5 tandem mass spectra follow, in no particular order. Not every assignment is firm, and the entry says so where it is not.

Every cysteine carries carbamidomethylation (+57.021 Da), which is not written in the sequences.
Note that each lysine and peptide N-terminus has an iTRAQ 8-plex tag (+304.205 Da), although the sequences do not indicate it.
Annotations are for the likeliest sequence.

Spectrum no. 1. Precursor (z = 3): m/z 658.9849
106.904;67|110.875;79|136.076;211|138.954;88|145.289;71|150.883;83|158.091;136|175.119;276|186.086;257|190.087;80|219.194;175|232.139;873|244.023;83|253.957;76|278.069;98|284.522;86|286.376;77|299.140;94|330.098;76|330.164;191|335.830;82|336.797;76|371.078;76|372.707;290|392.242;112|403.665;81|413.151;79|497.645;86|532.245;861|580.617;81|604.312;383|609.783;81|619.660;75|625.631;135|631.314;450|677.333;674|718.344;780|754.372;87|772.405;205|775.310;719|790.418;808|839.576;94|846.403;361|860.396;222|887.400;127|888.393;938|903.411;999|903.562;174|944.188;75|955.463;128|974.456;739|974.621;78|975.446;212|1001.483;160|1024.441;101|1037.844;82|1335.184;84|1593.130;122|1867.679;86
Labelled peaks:
ion	m/z
y1+	175.119
y2+	232.139
y5+	532.245
y6+	631.314
y7+	718.344
y9+	846.403
y10+	903.411
y11+	974.456
b1+	392.242
b4+	775.310
b5+	888.393
b6+	1001.483
y1-NH3+	158.091
b4-H3PO4+	677.333
b5-H3PO4+	790.418
a5+	860.396
int AN	186.086
Match: STS(ph)DLLAGGASVANDGR
Estimated confidence: 60%
Competing matches: ST(ph)SDLLAGGASVANDGR 40%
The doubt is over which residue is modified.

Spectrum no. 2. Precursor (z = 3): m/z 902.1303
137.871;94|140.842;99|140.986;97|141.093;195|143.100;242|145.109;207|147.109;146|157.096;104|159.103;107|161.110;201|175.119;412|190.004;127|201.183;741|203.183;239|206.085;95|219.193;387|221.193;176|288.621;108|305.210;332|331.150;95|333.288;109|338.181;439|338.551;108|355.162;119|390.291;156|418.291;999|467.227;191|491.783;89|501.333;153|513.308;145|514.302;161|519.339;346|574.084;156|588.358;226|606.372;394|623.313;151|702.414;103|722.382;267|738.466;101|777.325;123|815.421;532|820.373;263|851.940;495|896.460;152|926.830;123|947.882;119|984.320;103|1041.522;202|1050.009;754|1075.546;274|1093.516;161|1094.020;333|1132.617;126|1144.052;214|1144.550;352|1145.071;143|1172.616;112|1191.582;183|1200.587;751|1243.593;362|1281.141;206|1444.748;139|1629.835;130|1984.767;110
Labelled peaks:
ion	m/z
y1+	175.119
y2+	338.181
y3+	467.227
y5+	623.313
y10++	722.382
y12+	1629.835
y12++	815.421
y17++	1050.009
y18++	1093.516
y19++	1144.052
b1+	418.291
b2+	519.339
b3+	606.372
b8+	1075.546
b2-H2O+	501.333
b3-H2O+	588.358
b10-H2O+	1243.593
p-NH3+++	896.460
int GV	157.096
int PGAE	355.162
tag ion	305.210
y18++ isotope	1094.020
y19++ isotope	1144.550
Match: LTSPGAEDGEGETTKGVEYR
Estimated confidence: 90%
Bond coverage: 9 of 19
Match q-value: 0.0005

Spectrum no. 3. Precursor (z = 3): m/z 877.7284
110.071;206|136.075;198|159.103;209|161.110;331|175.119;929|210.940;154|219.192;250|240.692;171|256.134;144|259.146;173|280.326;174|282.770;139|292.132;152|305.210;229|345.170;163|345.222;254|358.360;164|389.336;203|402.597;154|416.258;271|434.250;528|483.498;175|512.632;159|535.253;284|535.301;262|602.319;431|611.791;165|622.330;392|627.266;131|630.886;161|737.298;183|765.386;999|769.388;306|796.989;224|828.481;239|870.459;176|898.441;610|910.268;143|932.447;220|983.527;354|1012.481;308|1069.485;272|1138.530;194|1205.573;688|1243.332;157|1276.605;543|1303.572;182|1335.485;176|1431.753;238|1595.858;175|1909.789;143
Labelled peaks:
ion	m/z
y1+	175.119
y3+	345.222
y5+	602.319
y6+	765.386
y10+	1303.572
b1+	434.250
b2+	535.301
b3+	622.330
b4+	769.388
b5+	898.441
b6+	1012.481
b7+	1069.485
y10-H3PO4+	1205.573
y11-H3PO4+	1276.605
b8-H2O+	1138.530
imm. Y	136.075
tag ion	305.210
Match: ETSFENGSTAT(ph)DELYQEAVR
Estimated confidence: 95%
Bond coverage: 12 of 19
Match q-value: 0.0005

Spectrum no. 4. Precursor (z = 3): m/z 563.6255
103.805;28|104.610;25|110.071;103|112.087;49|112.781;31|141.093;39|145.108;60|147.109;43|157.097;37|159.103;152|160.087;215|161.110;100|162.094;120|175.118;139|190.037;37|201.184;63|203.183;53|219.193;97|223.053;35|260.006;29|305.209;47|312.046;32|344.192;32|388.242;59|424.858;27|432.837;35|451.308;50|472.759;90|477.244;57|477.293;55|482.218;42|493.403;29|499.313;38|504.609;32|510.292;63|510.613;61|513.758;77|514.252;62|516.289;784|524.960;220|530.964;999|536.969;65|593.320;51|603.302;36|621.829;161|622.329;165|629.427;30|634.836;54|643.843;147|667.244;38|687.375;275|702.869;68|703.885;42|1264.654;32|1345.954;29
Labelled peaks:
ion	m/z
y1+	175.118
y4+	477.244
y6+	687.375
y6++	344.192
y8++	472.759
y9++	516.289
b2+	477.293
y11-H3PO4++	593.320
p-H3PO4+++	530.964
imm. R-NH3	112.087
tag ion	305.209
Match: TAT(ph)STRPLSSQR
Estimated confidence: 55%
Competing matches: TATS(ph)TRPLSSQR 35%; TATST(ph)RPLSSQR 5%
The doubt is over which residue is modified.

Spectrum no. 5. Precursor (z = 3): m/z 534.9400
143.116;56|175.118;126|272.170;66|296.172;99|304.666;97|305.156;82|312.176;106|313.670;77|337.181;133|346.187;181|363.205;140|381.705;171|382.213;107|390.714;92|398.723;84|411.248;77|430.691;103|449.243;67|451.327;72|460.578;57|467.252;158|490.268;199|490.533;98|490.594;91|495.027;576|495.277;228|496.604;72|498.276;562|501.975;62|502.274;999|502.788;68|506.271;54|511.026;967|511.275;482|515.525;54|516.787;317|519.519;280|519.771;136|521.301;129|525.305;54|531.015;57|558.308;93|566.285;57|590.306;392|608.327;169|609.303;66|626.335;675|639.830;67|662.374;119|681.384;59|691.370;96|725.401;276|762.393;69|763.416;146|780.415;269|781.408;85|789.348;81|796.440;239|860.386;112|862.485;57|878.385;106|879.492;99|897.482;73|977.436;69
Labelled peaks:
ion	m/z
y1+	175.118
y2+	312.176
y3+	411.248
y4+	498.276
y5+	626.335
y5++	313.670
y6+	725.401
y6++	363.205
y7+	796.440
y7++	398.723
y8+	897.482
y8++	449.243
b5+	878.385
y5-NH3+	609.303
y5-H2O++	304.666
y5-NH3++	305.156
b2-H3PO4+	521.301
b3-H3PO4+	608.327
b4-H2O+	789.348
b5-H3PO4+	780.415
b5-H2O+	860.386
b6-H3PO4+	879.492
p-H3PO4+++	502.274
Match: S(ph)FSTAVQSVHR
Estimated confidence: 80%
Competing matches: SFS(ph)TAVQSVHR 10%
The doubt is over which residue is modified.

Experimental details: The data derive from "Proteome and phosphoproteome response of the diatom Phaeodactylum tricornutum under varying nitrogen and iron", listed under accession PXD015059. Taxonomy: Phaeodactylum tricornutum. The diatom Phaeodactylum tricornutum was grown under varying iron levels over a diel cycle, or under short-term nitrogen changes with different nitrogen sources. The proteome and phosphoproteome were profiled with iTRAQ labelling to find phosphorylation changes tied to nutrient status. Digestion enzyme: trypsin. The data come from LTQ Orbitrap Velos.